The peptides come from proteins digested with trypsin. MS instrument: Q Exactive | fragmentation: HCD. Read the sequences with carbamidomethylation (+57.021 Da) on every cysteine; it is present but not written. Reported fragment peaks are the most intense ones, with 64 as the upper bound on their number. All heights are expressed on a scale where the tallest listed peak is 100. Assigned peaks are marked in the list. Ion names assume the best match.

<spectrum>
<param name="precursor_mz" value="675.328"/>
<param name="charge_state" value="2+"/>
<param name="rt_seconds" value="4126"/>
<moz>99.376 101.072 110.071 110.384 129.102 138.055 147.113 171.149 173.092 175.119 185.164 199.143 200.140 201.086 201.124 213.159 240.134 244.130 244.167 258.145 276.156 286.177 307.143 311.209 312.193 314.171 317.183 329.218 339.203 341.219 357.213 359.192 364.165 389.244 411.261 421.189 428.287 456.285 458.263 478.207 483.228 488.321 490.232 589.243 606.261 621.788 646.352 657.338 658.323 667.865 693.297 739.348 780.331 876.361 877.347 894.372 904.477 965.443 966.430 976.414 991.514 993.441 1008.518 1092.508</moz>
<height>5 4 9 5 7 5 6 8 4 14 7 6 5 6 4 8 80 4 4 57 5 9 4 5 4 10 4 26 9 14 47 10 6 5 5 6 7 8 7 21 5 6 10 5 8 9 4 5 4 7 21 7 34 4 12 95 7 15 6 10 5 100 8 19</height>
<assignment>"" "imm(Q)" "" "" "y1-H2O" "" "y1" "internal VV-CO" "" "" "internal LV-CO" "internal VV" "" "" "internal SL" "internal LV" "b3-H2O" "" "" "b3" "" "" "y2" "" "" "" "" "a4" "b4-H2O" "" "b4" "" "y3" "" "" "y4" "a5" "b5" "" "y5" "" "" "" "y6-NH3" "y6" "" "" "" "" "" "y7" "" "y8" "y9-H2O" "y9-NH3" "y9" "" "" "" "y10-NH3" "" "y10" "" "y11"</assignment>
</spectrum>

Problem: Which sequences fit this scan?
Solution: {"GSLVVNSSQGGGCK": "99%"}

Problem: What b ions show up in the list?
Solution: b3, b4 and b5.

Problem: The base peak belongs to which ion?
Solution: The m/z 993.441 peak is y10, meaning the last 10 residues (VNSSQGGGCK), charge 1+.